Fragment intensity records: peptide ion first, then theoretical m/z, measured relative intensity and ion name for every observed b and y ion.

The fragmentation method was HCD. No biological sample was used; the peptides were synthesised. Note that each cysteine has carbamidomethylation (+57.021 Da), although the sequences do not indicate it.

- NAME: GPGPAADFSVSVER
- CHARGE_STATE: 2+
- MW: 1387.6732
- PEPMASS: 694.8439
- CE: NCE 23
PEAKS
• 155.081 : 19 b2
• 175.119 : 10 y1
• 212.103 : 10 b3
• 304.162 : 6 y2
• 309.156 : 6 b4
• 380.193 : 26 b5
• 403.230 : 4 y3
• 451.230 : 34 b6
• 490.262 : 20 y4
• 566.257 : 14 b7
• 589.296 : 100 y11(2+)
• 617.807 : 58 y12(2+)
• 666.333 : 34 y13(2+)
• 676.362 : 24 y6
• 713.325 : 6 b8
• 800.357 : 1 b9
• 823.431 : 26 y7
• 899.426 : 4 b10
• 938.458 : 42 y8
• 986.458 : 1 b11
• 1009.495 : 29 y9
• 1080.532 : 8 y10
• 1085.526 : 1 b12
• 1177.585 : 7 y11
• 1214.569 : 1 b13
• 1234.606 : 25 y12

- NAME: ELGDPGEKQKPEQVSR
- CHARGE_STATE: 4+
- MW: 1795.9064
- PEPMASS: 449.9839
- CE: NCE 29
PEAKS
• 358.190 : 5 y6(2+)
• 429.233 : 2 y11(3+)
• 461.584 : 100 y12(3+)
• 489.278 : 2 y4
• 499.927 : 2 y13(3+)
• 518.934 : 25 y14(3+)
• 550.315 : 2 y9(2+)
• 614.836 : 1 y10(2+)
• 618.321 : 1 y5
• 643.347 : 6 y11(2+)
• 691.873 : 6 y12(2+)
• 715.373 : 4 y6

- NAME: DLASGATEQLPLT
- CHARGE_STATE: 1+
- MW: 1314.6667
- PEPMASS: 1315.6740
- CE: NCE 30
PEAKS
• 229.118 : 11 b2
• 300.155 : 29 b3
• 330.202 : 100 y3
• 387.187 : 18 b4
• 443.286 : 36 y4
• 444.209 : 17 b5
• 515.246 : 97 b6
• 616.294 : 68 b7
• 745.336 : 61 b8
• 873.395 : 99 b9
• 986.479 : 95 b10

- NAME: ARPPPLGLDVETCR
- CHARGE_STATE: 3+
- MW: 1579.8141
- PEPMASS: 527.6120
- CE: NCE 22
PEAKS
• 175.119 : 3 y1
• 211.629 : 9 b4(2+)
• 228.146 : 31 b2
• 260.156 : 19 b5(2+)
• 283.124 : 1 y4(2+)
• 316.698 : 5 b6(2+)
• 325.198 : 1 b3
• 332.658 : 14 y5(2+)
• 335.150 : 6 y2
• 345.208 : 22 b7(2+)
• 390.171 : 10 y6(2+)
• 401.750 : 51 b8(2+)
• 422.251 : 2 b4
• 436.197 : 39 y3
• 446.713 : 11 y7(2+)
• 459.264 : 46 b9(2+)
• 475.224 : 7 y8(2+)
• 508.798 : 47 b10(2+)
• 565.240 : 100 y4
• 573.319 : 16 b11(2+)
• 623.843 : 4 b12(2+)
• 632.388 : 26 b6
• 664.308 : 39 y5
• 677.345 : 26 y12(2+)
• 689.409 : 52 b7
• 779.335 : 71 y6
• 802.493 : 17 b8
• 892.419 : 4 y7
• 917.520 : 33 b9
• 949.441 : 15 y8
• 1016.589 : 2 b10
• 1062.525 : 1 y9

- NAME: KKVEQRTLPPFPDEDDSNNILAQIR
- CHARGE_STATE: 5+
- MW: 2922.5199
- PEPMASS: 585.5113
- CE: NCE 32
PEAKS
• 129.102 : 13 b2(2+)
• 175.119 : 12 y1
• 257.197 : 2 b2
• 288.203 : 6 y2
• 300.695 : 3 y5(2+)
• 328.538 : 5 b8(3+)
• 356.266 : 1 b3
• 360.889 : 29 b9(3+)
• 393.240 : 4 b10(3+)
• 416.262 : 12 y3
• 487.299 : 52 y4
• 492.303 : 60 b8(2+)
• 540.830 : 28 b9(2+)
• 589.356 : 15 b10(2+)
• 600.383 : 100 y5
• 661.665 : 1 b17(3+)
• 662.890 : 52 b11(2+)
• 694.344 : 1 y12(2+)
• 699.680 : 1 b18(3+)
• 711.417 : 1 b12(2+)
• 713.467 : 7 y6
• 737.694 : 2 b19(3+)
• 768.930 : 5 b13(2+)
• 800.384 : 4 y14(2+)
• 827.510 : 3 y7
• 833.452 : 2 b14(2+)
• 890.965 : 3 b15(2+)
• 941.553 : 1 y8
• 948.479 : 4 b16(2+)
• 983.600 : 4 b8
• 991.995 : 3 b17(2+)
• 1028.585 : 2 y9
• 1049.016 : 3 b18(2+)

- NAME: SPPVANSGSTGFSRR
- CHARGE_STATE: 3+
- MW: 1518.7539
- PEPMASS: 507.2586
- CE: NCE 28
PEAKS
• 185.092 : 8 b2
• 282.145 : 1 b3
• 534.763 : 3 y10(2+)
• 570.281 : 11 y11(2+)
• 619.815 : 8 y12(2+)
• 668.342 : 100 y13(2+)